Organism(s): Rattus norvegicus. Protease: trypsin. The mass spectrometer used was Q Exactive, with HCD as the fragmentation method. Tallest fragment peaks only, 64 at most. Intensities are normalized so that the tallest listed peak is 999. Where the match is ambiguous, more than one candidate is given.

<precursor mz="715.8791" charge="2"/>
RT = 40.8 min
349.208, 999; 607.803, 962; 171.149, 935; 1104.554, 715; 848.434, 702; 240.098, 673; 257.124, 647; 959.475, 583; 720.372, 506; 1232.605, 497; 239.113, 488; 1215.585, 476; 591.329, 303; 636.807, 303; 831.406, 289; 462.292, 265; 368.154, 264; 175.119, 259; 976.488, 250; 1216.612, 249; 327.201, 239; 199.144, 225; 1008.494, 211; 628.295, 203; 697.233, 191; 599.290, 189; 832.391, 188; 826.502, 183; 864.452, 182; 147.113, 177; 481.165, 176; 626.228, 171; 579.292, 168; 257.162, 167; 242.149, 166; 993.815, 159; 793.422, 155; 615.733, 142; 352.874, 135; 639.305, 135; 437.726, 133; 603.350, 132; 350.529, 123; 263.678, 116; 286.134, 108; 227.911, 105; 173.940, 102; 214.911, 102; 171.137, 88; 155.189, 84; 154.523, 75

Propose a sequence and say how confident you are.
VVQQQQEEITTK
Estimated confidence: 0.99

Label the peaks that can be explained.
y1: 147.113
a2: 171.149
b2: 199.144
QQ internal: 257.124
b3: 327.201
y3: 349.208
y4: 462.292
y5: 591.329
y10-H2O++: 607.803
y6: 720.372
y7-NH3: 831.406
y7: 848.434
y8-NH3: 959.475
y8: 976.488
y9: 1104.554
y10-NH3: 1215.585
y10: 1232.605

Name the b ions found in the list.
b2 and b3.

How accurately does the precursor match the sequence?
A theoretical m/z of 715.8779 puts the error at +1.7 ppm.